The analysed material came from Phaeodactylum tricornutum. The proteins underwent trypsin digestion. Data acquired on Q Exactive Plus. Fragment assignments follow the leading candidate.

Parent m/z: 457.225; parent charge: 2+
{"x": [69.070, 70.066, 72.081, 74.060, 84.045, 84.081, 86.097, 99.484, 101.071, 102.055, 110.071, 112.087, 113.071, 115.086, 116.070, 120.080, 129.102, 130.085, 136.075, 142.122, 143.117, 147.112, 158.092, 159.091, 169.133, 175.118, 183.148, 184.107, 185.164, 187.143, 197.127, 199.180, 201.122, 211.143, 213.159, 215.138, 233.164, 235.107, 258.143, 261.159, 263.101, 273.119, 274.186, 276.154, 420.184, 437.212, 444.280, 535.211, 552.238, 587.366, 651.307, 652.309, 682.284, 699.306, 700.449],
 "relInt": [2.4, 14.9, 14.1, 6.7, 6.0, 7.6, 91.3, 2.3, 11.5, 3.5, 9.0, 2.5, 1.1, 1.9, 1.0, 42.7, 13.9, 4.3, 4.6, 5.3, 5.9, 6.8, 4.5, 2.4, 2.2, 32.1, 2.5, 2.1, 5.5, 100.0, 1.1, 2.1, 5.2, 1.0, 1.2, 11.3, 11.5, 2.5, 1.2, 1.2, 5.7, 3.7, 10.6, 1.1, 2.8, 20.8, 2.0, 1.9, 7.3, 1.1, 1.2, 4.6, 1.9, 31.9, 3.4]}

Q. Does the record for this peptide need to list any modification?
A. No modifications to list.

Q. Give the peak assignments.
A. 175.12 [y1], 437.21 [y3], 552.24 [y4], 699.31 [y5], 215.14 [b2], 158.09 [y1-NH3], 273.12 [y2-NH3], 420.18 [y3-NH3], 535.21 [y4-NH3], 682.28 [y5-NH3], 197.13 [b2-H2O], 74.06 [a1], 187.14 [a2], 233.16 [int IF-CO], 235.11 [int FD-CO], 261.16 [int IF], 263.10 [int FD], 86.10 [imm. L/I], 112.09 [imm. R-NH3], 120.08 [imm. F]

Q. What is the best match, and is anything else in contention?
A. TIFDFDR
Certainty: probable, 95%

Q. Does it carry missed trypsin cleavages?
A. None were missed.